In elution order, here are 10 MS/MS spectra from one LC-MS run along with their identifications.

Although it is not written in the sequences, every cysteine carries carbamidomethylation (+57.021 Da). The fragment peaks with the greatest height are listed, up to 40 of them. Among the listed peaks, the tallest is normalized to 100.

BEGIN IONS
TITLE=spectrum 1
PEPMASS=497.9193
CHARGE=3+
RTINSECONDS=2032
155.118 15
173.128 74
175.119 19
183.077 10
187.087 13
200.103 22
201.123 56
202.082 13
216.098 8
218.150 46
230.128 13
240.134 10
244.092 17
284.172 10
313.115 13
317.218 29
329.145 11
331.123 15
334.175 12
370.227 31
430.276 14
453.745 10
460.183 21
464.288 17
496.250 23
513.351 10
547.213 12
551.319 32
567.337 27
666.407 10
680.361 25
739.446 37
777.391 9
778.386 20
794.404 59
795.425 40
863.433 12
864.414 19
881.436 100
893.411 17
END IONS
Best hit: VEEKLDGPQSYAR
Certainty: strong, 90%
Molecular formula: C64H102N18O23
Share of listed intensity explained: 14%
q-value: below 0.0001
Organism: Cupriavidus metallidurans
Fragment matches: y_1 175.119, y_4 496.250, y_7 778.386, y_8 893.411, a_2 201.123
Another precursor seems to contribute: LSNESFVAK/2 at m/z 497.76, with y_2 218.150, y_3 317.218, y_4 464.288, y_5 551.319, y_6 680.361, y_7 794.404, y_8 881.436

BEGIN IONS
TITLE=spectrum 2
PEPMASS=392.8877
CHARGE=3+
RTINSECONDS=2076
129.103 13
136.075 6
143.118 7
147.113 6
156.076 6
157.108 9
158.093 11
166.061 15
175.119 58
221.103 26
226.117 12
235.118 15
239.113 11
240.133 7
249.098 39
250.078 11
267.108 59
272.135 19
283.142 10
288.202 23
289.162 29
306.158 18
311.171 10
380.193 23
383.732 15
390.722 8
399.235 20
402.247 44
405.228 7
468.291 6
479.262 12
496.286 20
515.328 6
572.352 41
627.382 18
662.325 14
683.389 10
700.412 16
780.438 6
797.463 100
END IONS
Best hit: IEHPQGLINR
Certainty: very strong, 99%
Molecular formula: C51H85N17O15
Share of listed intensity explained: 71%
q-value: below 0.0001
Organism: Cupriavidus metallidurans
Fragment matches: y_1 175.119, y_2 289.162, y_3 402.247, y_4 515.328, y_5 572.352, y_6 700.412, y_7 797.463, y_7²⁺ 399.235, b_3 380.193, b_6 662.325, y_1-H2O 157.108, y_1-NH3 158.093, y_2-NH3 272.135, y_6-NH3 683.389, y_7-NH3 780.438, y_7-NH3²⁺ 390.722, internal PQ 226.117, internal HP 235.118, internal EH-CO 239.113, internal EH-H2O 249.098, internal EH 267.108, internal PQG 283.142

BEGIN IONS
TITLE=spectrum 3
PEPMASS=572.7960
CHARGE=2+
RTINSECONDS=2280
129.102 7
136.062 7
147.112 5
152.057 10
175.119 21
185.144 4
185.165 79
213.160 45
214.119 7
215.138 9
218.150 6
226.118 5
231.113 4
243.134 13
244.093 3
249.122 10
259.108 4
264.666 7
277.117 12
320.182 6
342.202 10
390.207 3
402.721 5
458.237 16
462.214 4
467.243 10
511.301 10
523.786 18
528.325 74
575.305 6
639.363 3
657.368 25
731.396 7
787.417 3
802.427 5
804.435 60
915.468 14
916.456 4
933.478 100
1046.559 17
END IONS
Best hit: VNEAGVIEDAK
Certainty: strong, 90%
Molecular formula: C48H81N13O19
Share of listed intensity explained: 7%
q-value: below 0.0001
Organism: Cupriavidus metallidurans
Fragment matches: y_1 147.112, y_2 218.150, y_4 462.214, y_5 575.305, y_7 731.396, y_8 802.427, b_2 214.119, y_1-H2O 129.102

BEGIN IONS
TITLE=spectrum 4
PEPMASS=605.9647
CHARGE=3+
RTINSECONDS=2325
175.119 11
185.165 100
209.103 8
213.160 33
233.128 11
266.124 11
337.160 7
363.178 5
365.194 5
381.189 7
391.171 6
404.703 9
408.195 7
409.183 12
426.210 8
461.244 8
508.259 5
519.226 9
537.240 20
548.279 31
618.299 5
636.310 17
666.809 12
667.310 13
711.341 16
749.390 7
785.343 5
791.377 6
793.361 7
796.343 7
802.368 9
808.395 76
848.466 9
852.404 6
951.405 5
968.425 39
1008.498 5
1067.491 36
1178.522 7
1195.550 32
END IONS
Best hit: LVEAAHQVCPYSNATR
Certainty: very strong, 99%
Molecular formula: C77H122N24O25S
Share of listed intensity explained: 80%
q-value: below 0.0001
Organism: Cupriavidus metallidurans
Fragment matches: y_1 175.119, y_4 461.244, y_5 548.279, y_6 711.341, y_7 808.395, y_7²⁺ 404.703, y_8 968.425, y_9 1067.491, y_10 1195.550, y_11²⁺ 666.809, y_14²⁺ 802.368, b_2 213.160, b_7 749.390, b_8 848.466, b_9 1008.498, y_8-NH3 951.405, y_10-NH3 1178.522, y_14-H2O²⁺ 793.361, a_2 185.165, internal AH 209.103, internal HQ 266.124, internal AHQ 337.160, internal HQV 365.194, internal EAAH 409.183, y_11²⁺ isotope 667.310

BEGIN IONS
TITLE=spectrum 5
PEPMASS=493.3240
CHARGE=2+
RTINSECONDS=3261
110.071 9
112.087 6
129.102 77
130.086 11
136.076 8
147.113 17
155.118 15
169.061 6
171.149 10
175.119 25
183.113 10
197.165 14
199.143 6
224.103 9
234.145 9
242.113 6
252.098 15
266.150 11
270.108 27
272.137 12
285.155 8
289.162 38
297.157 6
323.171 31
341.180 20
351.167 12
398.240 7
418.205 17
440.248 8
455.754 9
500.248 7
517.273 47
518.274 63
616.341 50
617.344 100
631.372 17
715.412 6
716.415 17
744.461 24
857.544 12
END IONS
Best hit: KLIGLNLSK
Certainty: strong, 90%
Molecular formula: C45H84N12O12
Share of listed intensity explained: 21%
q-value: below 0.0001
Organism: Cupriavidus metallidurans
Fragment matches: y_1 147.113, y_2 234.145, y_6 631.372, y_7 744.461, y_8 857.544, y_1-H2O 129.102, y_1-NH3 130.086

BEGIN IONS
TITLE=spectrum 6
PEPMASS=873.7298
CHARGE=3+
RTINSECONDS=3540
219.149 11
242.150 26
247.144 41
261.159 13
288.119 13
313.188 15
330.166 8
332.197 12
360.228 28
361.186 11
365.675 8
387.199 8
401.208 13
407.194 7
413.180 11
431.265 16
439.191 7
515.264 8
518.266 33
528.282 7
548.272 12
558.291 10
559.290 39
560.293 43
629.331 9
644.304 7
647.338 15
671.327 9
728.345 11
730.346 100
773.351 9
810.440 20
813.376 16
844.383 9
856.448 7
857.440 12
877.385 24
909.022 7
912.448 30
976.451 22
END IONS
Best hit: LQAAMEEAQGQGGDSGIVM(ox)PDGSQAR
Certainty: strong, 90%
Molecular formula: C104H171N33O42S2
Share of listed intensity explained: 43%
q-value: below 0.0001
Organism: Cupriavidus metallidurans
Fragment matches: y_5 518.266, y_7 730.346, y_7²⁺ 365.675, y_8 877.385, y_8²⁺ 439.191, y_9 976.451, b_2 242.150, b_3 313.188, b_5 515.264, b_6 644.304, b_7 773.351, b_8 844.383, y_8-CH4SO²⁺ 407.194, y_9-CH4SO 912.448

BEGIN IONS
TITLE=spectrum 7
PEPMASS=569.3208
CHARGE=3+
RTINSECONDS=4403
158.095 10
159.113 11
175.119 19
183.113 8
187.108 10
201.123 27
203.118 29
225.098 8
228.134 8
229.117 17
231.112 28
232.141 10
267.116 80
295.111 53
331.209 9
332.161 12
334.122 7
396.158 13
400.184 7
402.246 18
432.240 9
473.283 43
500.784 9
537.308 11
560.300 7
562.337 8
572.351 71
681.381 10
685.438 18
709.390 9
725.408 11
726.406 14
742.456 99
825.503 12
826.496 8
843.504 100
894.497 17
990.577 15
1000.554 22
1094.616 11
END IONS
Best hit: IDVQGVSIGKGYAGTIK
Certainty: strong, 90%
Molecular formula: C76H128N20O24
Share of listed intensity explained: 12%
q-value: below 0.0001
Organism: Cupriavidus metallidurans
Fragment matches: y_7 709.390, y_9 894.497, y_11 1094.616, b_2 229.117, y_10-NH3 990.577, y_14-NH3²⁺ 681.381, a_2 201.123
Another precursor seems to contribute: M(ox)FTGIVAAVGR/2 at m/z 569.31, with y_1 175.119, y_2 232.141, b_2 295.111, y_3 331.209, b_3 396.158, y_4 402.246, y_5 473.283, y_6 572.351, y_7 685.438, y_8 742.456, y_9 843.504

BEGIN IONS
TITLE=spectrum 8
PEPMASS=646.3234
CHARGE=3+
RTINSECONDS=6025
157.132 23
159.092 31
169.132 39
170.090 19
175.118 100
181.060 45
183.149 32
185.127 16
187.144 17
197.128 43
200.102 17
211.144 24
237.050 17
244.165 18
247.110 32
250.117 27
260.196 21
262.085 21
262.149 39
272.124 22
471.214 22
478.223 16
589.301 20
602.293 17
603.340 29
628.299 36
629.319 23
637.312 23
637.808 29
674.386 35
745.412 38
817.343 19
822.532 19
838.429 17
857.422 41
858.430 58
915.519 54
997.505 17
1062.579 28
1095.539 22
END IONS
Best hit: NM(ox)DTFIHFGIAAGSQALK
Certainty: strong, 90%
Molecular formula: C86H133N23O26S
Share of listed intensity explained: 22%
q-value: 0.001
Organism: Cupriavidus metallidurans
Fragment matches: y_2 260.196, y_6 603.340, y_7 674.386, y_8 745.412, y_10 915.519, y_11 1062.579, y_16²⁺ 838.429, b_2 262.085, internal AAG 200.102

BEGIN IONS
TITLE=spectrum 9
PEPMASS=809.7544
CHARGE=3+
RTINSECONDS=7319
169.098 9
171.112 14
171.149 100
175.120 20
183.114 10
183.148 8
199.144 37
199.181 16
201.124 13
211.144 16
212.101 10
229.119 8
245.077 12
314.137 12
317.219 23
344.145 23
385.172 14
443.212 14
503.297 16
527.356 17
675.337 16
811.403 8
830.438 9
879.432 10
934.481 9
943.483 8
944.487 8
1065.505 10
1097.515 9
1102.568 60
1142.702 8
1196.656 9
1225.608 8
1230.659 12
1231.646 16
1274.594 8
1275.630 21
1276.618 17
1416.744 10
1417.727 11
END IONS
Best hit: VVEDVLNNQWKPNTTWWGLK
Certainty: strong, 90%
Molecular formula: C113H167N29O31
Share of listed intensity explained: 56%
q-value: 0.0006
Organism: Cupriavidus metallidurans
Fragment matches: y_3 317.219, y_4 503.297, y_9 1102.568, y_10 1230.659, y_11 1416.744, y_15²⁺ 943.483, b_2 199.144, b_4 443.212, y_15-H2O²⁺ 934.481, a_2 171.149, internal GL 171.112, internal VE-CO 201.124, internal PN 212.101, internal VE 229.119, internal ED 245.077, internal VED 344.145

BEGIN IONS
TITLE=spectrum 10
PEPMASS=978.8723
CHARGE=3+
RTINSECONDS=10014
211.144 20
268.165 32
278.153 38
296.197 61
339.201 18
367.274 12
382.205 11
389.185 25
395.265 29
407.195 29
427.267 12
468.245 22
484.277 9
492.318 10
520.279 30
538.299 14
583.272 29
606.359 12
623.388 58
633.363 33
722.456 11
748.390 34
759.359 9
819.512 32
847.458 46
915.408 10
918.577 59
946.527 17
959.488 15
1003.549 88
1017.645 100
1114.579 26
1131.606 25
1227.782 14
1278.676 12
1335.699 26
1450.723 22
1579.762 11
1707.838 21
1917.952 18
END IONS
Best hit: LKANPVPVVVPIGAEDGFQGVVDLLEMK
Certainty: very strong, 99%
Molecular formula: C134H220N32O39S
Share of listed intensity explained: 93%
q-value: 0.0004
Organism: Cupriavidus metallidurans
Fragment matches: y_2 278.153, y_3 407.195, y_4 520.279, y_5 633.363, y_6 748.390, y_7 847.458, y_8 946.527, y_9 1003.549, y_10 1131.606, y_11 1278.676, y_12 1335.699, y_13 1450.723, y_14 1579.762, y_16 1707.838, y_18 1917.952, y_18²⁺ 959.488, b_4 427.267, b_6 623.388, b_8 819.512, b_9 918.577, b_10 1017.645, b_12 1227.782, y_3-H2O 389.185, y_10-NH3 1114.579, b_3-NH3 296.197, b_6-NH3 606.359, internal PI 211.144, internal PIG 268.165, internal PIGA 339.201, internal VPVV 395.265, internal PIGAE 468.245, internal PVPVV 492.318, internal PIGAED 583.272

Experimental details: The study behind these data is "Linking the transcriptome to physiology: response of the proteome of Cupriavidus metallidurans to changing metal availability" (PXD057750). This one is from Cupriavidus metallidurans CH34. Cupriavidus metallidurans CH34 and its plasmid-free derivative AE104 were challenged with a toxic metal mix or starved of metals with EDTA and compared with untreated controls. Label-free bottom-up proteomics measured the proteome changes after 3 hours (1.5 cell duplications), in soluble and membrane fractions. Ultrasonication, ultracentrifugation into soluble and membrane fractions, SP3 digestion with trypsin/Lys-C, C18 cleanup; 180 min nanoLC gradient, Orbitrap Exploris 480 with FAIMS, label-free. Experimental condition: medium: Tris-buffered mineral salt medium with sodium gluconate. Proteins were digested with trypsin. Instrument used: Orbitrap Exploris 480. Fragmentation used: HCD.